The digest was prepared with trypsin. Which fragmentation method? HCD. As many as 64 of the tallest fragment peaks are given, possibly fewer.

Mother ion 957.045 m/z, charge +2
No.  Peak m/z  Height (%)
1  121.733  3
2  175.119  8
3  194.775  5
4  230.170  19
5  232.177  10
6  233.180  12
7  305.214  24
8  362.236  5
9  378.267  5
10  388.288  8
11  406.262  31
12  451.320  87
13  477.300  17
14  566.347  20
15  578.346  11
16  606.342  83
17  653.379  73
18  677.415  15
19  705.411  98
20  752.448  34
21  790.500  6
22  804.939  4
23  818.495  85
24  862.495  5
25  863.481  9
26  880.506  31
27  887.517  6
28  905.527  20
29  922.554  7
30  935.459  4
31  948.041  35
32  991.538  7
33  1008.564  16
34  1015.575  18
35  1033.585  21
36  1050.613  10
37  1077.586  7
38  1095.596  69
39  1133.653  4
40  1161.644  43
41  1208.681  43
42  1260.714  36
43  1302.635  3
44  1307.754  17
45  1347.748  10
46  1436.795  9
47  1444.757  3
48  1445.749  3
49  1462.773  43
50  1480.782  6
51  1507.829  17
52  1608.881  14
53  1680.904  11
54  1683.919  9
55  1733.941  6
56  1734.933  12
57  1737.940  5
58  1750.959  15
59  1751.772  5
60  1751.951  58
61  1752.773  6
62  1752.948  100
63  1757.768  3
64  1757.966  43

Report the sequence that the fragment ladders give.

In neutral form, the 2+ precursor at m/z 957.045 has a mass of 1912.075 Da.

Reading the y ions from the C-terminus, with water plus a proton (19.018) as the start:
y1 451.320: +432.302 = K(+304.21)
y2 566.347: +115.027 = D
y3 653.379: +87.032 = S
y4 752.448: +99.069 = V
y5 880.506: +128.058 = Q
y6 1008.564: +128.058 = Q
y7 1095.596: +87.032 = S
y8 1208.681: +113.085 = L/I
y9 1307.754: +99.073 = V
y10 1436.795: +129.041 = E
y11 1507.829: +71.034 = A
Step from the last y ion to MH+: 405.25 = T with the terminal +304.21

Beginning at a proton (1.007), read the b ions from the N-terminus:
b1 406.262: +405.255 = T with the terminal +304.21
b2 477.300: +71.038 = A
b3 606.342: +129.042 = E
b4 705.411: +99.069 = V
b5 818.495: +113.084 = L/I
b6 905.527: +87.032 = S
b7 1033.585: +128.058 = Q
b8 1161.644: +128.059 = Q
b9 1260.714: +99.070 = V
b10 1347.748: +87.034 = S
b11 1462.773: +115.025 = D
From the end of the b ladder to the whole peptide (MH+, less water): 432.30 = K(+304.21)

So the match is [+304.2071]-TAEVISQQVSDK[+304.2071], and its mass works out to 1912.076 Da. Note that the steps do not separate L from I.

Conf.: almost certain
Assignments: 305.214: intact tag, 378.267: a1, 406.262: b1, 451.320: y1, 477.300: b2, 566.347: y2, 578.346: a3, 606.342: b3, 653.379: y3, 677.415: a4, 705.411: b4, 752.448: y4, 790.500: a5, 818.495: b5, 862.495: y5-H2O, 863.481: y5-NH3, 880.506: y5, 887.517: b6-H2O, 905.527: b6, 948.041: precursor-H2O++, 991.538: y6-NH3, 1008.564: y6, 1015.575: b7-H2O, 1033.585: b7, 1077.586: y7-H2O, 1095.596: y7, 1133.653: a8, 1161.644: b8, 1208.681: y8, 1260.714: b9, 1307.754: y9, 1347.748: b10, 1436.795: y10, 1444.757: b11-H2O, 1445.749: b11-NH3, 1462.773: b11, 1507.829: y11